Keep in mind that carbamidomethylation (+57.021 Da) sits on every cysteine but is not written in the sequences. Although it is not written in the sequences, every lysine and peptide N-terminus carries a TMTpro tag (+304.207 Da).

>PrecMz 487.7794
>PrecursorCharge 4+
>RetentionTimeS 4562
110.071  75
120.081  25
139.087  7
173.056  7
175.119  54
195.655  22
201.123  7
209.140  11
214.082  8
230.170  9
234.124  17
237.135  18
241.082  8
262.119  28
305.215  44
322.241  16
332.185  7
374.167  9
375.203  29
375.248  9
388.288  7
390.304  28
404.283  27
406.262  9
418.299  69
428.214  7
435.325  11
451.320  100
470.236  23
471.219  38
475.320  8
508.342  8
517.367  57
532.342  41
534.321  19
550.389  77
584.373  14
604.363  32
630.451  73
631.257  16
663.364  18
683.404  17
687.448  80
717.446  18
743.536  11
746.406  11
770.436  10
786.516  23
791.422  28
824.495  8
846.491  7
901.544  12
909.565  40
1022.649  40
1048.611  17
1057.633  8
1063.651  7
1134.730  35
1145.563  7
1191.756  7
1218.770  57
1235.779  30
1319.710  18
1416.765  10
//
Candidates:
#1 INPAS(-18.01)MFDVHVK [0.80]
Precursor neutral mass: 1947.088 Da
Ion assignments:
- 451.320: y1
- 687.448: y3
- 550.389: y2
- 110.071: immonium H
- 418.299: b1
- 305.215: tag ion
- 532.342: b2
- 390.304: a1
- 120.081: immonium F
- 786.516: y4
- 1319.710: y9
- 1048.611: y6
- 683.404: b4-17
- 631.257: internal PAS(-18.01)MFD
- 901.544: y5
- 1416.765: y10
- 1145.563: b8-17

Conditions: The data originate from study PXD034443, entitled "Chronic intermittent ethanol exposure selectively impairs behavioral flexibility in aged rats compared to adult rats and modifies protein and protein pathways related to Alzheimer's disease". The sample is from Rattus norvegicus. Recorded for this sample: material: hippocampus; time: young adult (8 weeks old at start); tmt mix: ethanol gavage and water gavage rats; fraction: 15. The proteins were cleaved with trypsin. Instrument used: Q Exactive HF.